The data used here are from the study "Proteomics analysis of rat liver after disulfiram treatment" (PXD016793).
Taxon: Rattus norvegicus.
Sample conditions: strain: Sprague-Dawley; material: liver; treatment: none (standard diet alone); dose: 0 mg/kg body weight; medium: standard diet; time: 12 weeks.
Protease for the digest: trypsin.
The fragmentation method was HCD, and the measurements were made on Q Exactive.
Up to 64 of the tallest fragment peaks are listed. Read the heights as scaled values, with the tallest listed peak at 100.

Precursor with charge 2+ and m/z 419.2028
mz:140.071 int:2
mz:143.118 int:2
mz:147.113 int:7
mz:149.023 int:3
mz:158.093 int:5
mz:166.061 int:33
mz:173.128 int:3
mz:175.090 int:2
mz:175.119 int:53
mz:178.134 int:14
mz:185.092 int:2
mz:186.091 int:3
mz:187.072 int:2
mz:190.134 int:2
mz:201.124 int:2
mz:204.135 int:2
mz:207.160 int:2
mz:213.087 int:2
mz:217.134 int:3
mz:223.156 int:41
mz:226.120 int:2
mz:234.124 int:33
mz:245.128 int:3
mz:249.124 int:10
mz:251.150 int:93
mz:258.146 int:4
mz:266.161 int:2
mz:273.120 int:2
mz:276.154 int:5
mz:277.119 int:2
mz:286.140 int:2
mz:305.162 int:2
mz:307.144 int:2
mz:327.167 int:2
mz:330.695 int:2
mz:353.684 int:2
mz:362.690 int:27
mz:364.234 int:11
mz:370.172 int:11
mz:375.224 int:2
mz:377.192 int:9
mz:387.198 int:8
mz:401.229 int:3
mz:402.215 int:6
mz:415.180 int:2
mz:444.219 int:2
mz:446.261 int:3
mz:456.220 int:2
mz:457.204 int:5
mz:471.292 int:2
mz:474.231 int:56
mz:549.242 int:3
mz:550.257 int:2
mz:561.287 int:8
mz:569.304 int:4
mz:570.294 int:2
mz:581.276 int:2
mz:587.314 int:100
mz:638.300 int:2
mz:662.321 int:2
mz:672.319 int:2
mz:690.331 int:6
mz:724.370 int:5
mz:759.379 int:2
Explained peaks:
147.113,y1
276.154,y2
375.224,y3
446.261,y4
561.287,y5
690.331,y6
277.119,b2
258.146,y2-18
672.319,y6-18
249.124,a2
Plausible peptides: {"FEDAVEK": "90%"}
Formula: C37H56N8O14
Precursor error: -0.7 ppm
Taxon: Rattus norvegicus
Measured neutral mass: 836.391 Da
Order not shown by the fragments: none
Likely also present: LHISPDR (2+, m/z 419.23): y1 175.119, b2 251.150, b3 364.234, y3 387.198, y4 474.231, y5 587.314, y6 724.370